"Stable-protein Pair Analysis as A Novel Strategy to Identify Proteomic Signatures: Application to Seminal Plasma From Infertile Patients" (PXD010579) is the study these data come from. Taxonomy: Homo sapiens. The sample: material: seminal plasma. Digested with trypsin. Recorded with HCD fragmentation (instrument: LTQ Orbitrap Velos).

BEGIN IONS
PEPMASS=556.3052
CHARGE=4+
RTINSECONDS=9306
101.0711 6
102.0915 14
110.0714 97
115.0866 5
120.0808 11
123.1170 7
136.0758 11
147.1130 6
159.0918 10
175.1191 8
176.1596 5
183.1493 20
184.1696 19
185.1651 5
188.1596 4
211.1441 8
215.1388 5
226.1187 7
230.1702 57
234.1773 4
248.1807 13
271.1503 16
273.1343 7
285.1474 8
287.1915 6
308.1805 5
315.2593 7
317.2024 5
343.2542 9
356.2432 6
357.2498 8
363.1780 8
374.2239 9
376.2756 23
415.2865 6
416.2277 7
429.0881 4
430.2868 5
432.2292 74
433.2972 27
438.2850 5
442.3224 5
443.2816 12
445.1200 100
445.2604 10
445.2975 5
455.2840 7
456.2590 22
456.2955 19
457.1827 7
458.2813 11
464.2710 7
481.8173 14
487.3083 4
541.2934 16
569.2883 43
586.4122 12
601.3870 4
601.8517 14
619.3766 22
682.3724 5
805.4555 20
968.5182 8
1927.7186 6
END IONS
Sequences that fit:
1. [TMT6plex]-SDHIPIPQHYWWGK[TMT6plex] | very strong
Error: +3.5 ppm
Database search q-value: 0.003
Source protein: Carboxypeptidase Z (CPZ, Q66K79)
Neutral mass: 2221.192 Da
Order not fixed by the main ion series: P5-H9
Peak assignments:
- Imm-Q, 101.0711
- Imm-H, 110.0714
- Imm-Y, 136.0758
- Imm-W, 159.0918
- intact tag, 230.1702
- b3^2, 285.1474
- b1, 317.2024
- int(PQH), 363.1780
- y1, 376.2756
- y2-18, 415.2865
- b2, 432.2292
- y2, 433.2972
- a3, 541.2934
- b3, 569.2883
- y3, 619.3766
- b4, 682.3724
- y4, 805.4555
- y5, 968.5182